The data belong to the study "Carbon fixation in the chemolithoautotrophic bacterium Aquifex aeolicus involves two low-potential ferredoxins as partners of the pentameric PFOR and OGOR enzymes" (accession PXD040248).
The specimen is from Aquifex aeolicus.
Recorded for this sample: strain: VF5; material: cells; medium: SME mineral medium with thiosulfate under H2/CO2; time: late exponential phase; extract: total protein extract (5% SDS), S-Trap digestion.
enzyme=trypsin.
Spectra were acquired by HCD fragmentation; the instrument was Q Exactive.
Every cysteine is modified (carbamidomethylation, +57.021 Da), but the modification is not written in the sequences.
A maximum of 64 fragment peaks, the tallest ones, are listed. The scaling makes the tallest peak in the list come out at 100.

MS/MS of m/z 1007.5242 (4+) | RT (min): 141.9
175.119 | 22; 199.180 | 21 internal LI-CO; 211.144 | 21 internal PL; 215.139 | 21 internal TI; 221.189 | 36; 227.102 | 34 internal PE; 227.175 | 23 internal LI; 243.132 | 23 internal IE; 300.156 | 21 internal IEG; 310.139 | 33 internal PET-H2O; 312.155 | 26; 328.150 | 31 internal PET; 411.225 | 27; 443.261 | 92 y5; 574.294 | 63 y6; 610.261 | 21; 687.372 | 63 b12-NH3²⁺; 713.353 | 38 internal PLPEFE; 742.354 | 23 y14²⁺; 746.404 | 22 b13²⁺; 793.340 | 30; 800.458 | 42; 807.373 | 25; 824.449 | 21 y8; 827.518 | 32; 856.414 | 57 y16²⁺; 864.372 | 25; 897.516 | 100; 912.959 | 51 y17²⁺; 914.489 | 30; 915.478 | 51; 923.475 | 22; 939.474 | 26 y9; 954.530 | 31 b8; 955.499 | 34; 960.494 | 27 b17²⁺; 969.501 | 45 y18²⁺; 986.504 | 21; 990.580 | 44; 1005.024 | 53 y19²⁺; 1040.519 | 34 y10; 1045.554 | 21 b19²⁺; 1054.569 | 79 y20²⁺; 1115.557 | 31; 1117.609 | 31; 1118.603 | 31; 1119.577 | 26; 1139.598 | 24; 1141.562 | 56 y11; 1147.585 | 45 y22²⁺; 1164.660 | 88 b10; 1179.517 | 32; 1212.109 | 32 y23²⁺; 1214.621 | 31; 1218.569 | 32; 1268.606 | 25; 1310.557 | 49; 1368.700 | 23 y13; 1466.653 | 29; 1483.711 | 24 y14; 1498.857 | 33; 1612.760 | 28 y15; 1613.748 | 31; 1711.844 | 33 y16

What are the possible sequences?
IKPLPEFEPLPETIEGEVALIVEDNITTDHIMPAGAK
Assignment confidence: probable

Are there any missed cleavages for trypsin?
None.

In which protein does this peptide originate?
Aconitate hydratase A (aco, O67656), residues 460 to 496.

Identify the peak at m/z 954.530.
m/z 954.530 = b8; the first 8 residues (IKPLPEFE), charge 1+.

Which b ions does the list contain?
b8, b10, b13, b17 and b19.